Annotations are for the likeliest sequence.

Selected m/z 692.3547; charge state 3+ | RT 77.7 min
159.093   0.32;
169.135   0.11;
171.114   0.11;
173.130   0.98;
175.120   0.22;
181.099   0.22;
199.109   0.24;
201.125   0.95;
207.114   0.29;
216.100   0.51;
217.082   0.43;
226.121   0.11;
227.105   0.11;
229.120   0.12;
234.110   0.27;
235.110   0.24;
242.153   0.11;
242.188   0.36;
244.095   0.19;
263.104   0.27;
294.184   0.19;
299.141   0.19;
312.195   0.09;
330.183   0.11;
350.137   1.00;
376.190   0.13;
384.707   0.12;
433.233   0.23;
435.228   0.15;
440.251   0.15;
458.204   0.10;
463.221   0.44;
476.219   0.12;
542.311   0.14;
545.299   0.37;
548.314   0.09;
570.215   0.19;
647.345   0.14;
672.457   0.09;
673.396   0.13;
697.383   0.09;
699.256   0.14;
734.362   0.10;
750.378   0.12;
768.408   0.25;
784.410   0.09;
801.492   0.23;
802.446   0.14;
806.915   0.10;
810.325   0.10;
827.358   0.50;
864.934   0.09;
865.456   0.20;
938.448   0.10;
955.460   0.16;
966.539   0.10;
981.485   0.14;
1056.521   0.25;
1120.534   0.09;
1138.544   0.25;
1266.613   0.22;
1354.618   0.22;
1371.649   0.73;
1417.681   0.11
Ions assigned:
234.110	y2 +QS
545.299	y5 +PTI
673.396	y6 +K
802.446	y7 +E
1371.649	y12
750.378	y13(2+) +K
806.915	y14(2+) +L
981.485	y17(2+) +SFD
201.125	b2 +IS
463.221	b4 +FD
864.934	b15(2+)
216.100	y2-H2O
217.082	y2-NH3
1354.618	y12-NH3
330.183	b3-H2O
173.130	a2
435.228	a4
294.184	int PTI-H2O
312.195	int PTI
350.137	int SFD
376.190	int FDL
440.251	int PTIQ
Top candidate: ISFDLKPENNDEKPTIQS [very high, 99%]
PTMs: none
Formula: C90H143N23O33
Calculated monoisotopic mass: 2074.0219 Da
Intensity explained: 50%
Order not fixed by the main ion series: F3-D4, P7-D11, P14-T15, Q17-S18

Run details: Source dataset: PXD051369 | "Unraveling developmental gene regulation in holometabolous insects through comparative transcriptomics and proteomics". Derived from Bombyx mori. Experimental condition: material: whole animal; time: egg, freshly laid (white); stage: egg. The proteins were cleaved with trypsin. Measured on Orbitrap Exploris 480 (HCD).